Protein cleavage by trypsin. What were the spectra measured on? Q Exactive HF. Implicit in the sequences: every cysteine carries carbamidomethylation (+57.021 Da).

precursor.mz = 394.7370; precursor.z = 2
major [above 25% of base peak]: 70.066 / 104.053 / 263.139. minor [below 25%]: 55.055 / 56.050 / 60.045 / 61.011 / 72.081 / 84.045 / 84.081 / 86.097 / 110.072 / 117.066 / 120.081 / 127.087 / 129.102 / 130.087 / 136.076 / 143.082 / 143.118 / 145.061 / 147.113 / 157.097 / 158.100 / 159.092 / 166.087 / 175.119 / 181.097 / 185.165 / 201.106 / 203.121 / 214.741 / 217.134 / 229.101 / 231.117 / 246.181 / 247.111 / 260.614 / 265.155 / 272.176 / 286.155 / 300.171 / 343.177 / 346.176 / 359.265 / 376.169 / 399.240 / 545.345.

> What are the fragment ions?
60.045 = a1, 72.081 = imm V, 84.081 = imm K-NH3, 86.097 = imm L/I, 117.066 = a2, 129.102 = y1-H2O, 130.087 = y1-NH3, 145.061 = b2, 147.113 = y1, 159.092 = imm W, 246.181 = y2, 343.177 = internal GVW, 359.265 = y3, 399.240 = internal VWL, 545.345 = y4

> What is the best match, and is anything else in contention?
SGVWLVK (very strong, 98%)